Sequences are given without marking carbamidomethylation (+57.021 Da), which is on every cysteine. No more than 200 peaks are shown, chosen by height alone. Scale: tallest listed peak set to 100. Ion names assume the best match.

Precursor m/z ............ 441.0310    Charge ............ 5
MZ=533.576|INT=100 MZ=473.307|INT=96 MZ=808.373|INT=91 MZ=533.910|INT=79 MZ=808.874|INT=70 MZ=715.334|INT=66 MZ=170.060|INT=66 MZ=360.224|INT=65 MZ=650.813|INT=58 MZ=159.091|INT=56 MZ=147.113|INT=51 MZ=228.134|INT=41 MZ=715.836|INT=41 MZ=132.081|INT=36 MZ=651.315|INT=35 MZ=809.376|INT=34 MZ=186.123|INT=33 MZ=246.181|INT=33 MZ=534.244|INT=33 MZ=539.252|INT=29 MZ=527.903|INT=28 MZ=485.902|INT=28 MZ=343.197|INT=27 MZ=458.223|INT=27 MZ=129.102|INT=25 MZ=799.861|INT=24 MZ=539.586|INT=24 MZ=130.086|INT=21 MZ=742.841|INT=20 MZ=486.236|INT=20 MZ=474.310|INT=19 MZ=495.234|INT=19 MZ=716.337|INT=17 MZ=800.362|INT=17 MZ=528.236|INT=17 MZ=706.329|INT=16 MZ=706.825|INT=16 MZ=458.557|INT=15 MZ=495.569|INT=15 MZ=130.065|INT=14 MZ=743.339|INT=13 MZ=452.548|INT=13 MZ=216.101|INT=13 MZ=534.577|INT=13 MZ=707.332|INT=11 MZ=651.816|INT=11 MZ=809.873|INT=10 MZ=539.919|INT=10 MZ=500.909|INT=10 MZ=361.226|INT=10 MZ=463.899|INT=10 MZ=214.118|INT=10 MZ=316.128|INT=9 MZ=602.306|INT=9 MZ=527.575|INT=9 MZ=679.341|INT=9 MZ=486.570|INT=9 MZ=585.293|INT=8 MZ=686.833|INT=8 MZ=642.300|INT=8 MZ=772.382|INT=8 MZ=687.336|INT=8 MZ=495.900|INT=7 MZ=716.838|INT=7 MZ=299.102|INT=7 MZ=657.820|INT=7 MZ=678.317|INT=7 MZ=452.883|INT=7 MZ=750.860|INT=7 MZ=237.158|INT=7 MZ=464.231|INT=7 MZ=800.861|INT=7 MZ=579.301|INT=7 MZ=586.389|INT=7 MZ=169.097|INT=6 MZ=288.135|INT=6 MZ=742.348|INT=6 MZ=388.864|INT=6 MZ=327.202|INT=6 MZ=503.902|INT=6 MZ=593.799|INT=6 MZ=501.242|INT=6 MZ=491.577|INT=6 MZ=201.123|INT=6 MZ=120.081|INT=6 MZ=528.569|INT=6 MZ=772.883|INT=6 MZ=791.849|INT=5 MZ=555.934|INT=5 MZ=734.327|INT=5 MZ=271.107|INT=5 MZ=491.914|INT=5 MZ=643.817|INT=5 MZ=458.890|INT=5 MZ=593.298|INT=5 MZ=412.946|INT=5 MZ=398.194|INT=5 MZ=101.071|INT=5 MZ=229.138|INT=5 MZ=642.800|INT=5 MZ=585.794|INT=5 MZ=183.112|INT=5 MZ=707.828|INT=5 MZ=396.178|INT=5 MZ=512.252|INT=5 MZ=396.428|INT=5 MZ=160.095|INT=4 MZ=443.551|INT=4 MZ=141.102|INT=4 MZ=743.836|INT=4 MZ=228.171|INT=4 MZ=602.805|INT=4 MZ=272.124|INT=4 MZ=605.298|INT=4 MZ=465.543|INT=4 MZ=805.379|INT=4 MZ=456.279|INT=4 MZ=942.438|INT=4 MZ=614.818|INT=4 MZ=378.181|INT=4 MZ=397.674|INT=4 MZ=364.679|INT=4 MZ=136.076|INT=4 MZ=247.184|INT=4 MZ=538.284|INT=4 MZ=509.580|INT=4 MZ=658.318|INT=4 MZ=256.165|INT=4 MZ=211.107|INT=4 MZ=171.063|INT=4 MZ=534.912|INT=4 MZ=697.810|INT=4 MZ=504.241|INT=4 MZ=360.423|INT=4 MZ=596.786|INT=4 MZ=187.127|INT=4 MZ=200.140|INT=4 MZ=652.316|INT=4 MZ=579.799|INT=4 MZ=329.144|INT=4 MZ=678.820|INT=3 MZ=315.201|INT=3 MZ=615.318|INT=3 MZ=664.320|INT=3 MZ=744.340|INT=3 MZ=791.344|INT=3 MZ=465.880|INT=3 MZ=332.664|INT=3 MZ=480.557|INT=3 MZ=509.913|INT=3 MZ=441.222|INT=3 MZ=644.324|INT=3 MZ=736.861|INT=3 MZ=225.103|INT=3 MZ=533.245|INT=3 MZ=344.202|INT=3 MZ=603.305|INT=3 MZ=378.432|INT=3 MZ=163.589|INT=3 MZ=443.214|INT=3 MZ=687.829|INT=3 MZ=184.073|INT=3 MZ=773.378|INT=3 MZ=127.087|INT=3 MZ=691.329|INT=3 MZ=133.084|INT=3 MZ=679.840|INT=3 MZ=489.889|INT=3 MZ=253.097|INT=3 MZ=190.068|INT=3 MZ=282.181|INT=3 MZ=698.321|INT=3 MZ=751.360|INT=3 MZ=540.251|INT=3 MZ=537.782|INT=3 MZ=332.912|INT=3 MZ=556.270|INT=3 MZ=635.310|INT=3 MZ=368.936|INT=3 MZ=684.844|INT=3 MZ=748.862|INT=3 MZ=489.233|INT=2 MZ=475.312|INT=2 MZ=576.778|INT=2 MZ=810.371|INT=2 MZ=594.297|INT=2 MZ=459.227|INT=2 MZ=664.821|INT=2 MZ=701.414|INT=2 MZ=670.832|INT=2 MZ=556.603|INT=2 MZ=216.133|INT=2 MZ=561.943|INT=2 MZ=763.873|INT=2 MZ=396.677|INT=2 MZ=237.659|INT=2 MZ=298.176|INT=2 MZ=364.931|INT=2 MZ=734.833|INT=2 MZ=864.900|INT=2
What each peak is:
* 473.307 = y4
* 808.373 = b12^2+
* 808.874 = b12^2+ M+1
* 360.224 = y3
* 159.091 = immonium W
* 147.113 = y1
* 228.134 = LN internal
* 809.376 = b12^2+ M+2
* 186.123 = NV-28 internal
* 246.181 = y2
* 539.252 = b12^3+
* 343.197 = y3-17
* 458.223 = b10^3+
* 129.102 = y1-18
* 799.861 = b12-17^2+
* 539.586 = b12^3+ M+1
* 130.086 = y1-17
* 474.310 = y4 M+1
* 800.362 = b12-17^2+ M+1
* 458.557 = b10^3+ M+1
* 809.873 = b12^2+ M+3
* 539.919 = b12^3+ M+2
* 500.909 = b11^3+
* 361.226 = y3 M+1
* 214.118 = NV internal
* 316.128 = b2
* 686.833 = b10^2+
* 687.336 = b10^2+ M+1
* 678.317 = b10-17^2+
* 750.860 = b11^2+
* 237.158 = y4^2+
* 800.861 = b12-17^2+ M+2
* 586.389 = y5
* 288.135 = a2
* 742.348 = b11-17^2+
* 327.202 = LNV internal
* 501.242 = b11^3+ M+1
* 458.890 = b10^3+ M+2
* 101.071 = immonium Q
* 229.138 = LN internal M+1
* 160.095 = immonium W M+1
* 228.171 = y2-18
* 605.298 = b9^2+
* 456.279 = y4-17
* 397.674 = b6-17^2+
* 136.076 = immonium Y
* 247.184 = y2 M+1
* 596.786 = b9-17^2+
* 187.127 = NV-28 internal M+1
* 200.140 = LN-28 internal
* 329.144 = b5-17^2+
* 678.820 = b10-17^2+ M+1
* 344.202 = y3-17 M+1
* 751.360 = b11^2+ M+1
* 540.251 = b12^3+ M+3
* 475.312 = y4 M+2
* 459.227 = b10^3+ M+3
* 701.414 = y6
* 237.659 = y4^2+ M+1
First choice: WEMARHLREYQDLLNVK, probability 99%
Modified residues: none
Elemental formula: C98H153N29O27S
Monoisotopic mass: 2200.1211 Da
Mass error: -1.1 ppm
Explained intensity: 44%
From protein: Neurofilament medium polypeptide (NEFM, P07197)
Taxon: Homo sapiens
Observed mass: 2200.119 Da
Order not fixed by the main ion series: W1-E2, M3-E9

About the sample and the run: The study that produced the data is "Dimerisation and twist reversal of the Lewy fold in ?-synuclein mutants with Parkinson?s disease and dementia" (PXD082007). The sample was prepared from Homo sapiens. Sample conditions: material: brain; extract: sarkosyl-insoluble fraction; method: label-free LC-MS/MS, Q Exactive Plus. The peptides result from digestion with trypsin. Fragmentation = HCD.